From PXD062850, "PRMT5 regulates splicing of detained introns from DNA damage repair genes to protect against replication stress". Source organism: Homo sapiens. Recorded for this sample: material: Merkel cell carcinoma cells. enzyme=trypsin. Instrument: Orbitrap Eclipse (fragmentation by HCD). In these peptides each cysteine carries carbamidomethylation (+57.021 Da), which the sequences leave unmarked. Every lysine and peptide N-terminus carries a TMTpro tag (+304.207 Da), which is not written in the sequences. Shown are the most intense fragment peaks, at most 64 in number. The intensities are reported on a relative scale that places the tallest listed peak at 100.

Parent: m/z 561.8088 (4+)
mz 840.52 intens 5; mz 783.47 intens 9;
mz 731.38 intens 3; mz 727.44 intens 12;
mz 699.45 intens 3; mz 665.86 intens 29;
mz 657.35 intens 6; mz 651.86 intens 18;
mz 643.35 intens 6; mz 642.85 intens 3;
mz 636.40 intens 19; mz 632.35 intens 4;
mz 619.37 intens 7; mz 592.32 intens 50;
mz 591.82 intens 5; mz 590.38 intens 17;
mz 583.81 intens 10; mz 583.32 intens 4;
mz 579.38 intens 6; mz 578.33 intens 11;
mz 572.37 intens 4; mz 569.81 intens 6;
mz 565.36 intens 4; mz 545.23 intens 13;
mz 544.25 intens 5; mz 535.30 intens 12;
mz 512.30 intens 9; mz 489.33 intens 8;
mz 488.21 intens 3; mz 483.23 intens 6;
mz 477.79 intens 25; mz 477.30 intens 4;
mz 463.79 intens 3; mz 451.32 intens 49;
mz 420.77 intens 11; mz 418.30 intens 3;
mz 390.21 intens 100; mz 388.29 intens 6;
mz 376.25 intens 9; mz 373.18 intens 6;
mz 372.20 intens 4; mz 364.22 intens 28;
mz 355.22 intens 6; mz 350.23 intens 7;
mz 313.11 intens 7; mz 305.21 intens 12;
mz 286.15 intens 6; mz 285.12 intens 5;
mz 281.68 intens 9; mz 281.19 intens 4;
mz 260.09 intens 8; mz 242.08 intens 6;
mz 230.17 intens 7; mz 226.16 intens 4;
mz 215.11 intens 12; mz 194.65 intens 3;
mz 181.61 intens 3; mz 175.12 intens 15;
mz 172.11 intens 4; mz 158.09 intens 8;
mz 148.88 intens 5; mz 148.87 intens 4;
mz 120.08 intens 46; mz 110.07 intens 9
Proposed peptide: AITHLNN[+0.9840]NFMFGQK, 0.75 or AITHLNNN[+0.9840]FMFGQK, 0.15 or AITHLN[+0.9840]NNFMFGQK, 0.05
Too few site-determining ions to place the modification firmly.
Organism: Homo sapiens
Peak assignments (top candidate): 110.07 imm(H), 120.08 imm(F), 226.16 y1++, 281.68 y2-NH3++, 305.21 cleaved tag, 355.22 b4-H2O++, 364.22 b4++, 376.25 b1, 420.77 b5++, 451.32 y1, 477.79 b6++, 489.33 b2, 535.30 b7++, 572.37 b3-H2O, 579.38 y2, 583.32 b8-H2O++, 583.81 b8-NH3++, 590.38 b3, 592.32 b8++, 619.37 y3-NH3, 636.40 y3, 657.35 b9-NH3++, 665.86 b9++, 699.45 a4, 727.44 b4, 731.38 b10++, 783.47 y4, 840.52 b5